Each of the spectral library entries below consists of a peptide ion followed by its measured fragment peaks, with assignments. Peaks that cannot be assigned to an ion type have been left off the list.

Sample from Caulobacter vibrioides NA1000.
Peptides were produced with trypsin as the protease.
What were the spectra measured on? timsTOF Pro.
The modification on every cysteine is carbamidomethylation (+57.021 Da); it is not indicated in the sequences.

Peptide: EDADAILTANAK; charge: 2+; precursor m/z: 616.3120
<peaks>
245.076 0.148 b2
258.108 0.117 int(ADA)
298.104 0.131 b3-H2O
302.100 0.093 int(DAD)
315.163 0.112 y3-NH3
316.116 0.077 b3
332.194 0.250 y3
358.174 0.049 int(TANA)
400.218 0.051 int(LTAN)
403.230 0.406 y4
413.130 0.771 b4-H2O
431.140 0.207 b4
474.183 0.078 a5
484.165 0.638 b5-H2O
487.248 0.065 y5-NH3
502.176 0.396 b5
504.278 1.000 y5
597.249 0.203 b6-H2O
599.351 0.177 y6-H2O
600.329 0.061 y6-NH3
712.422 0.098 y7-H2O
728.349 0.076 b7
730.446 0.855 y7
801.479 0.347 y8
916.514 0.410 y9
987.544 0.235 y10
</peaks>
Chance of being right: 0.99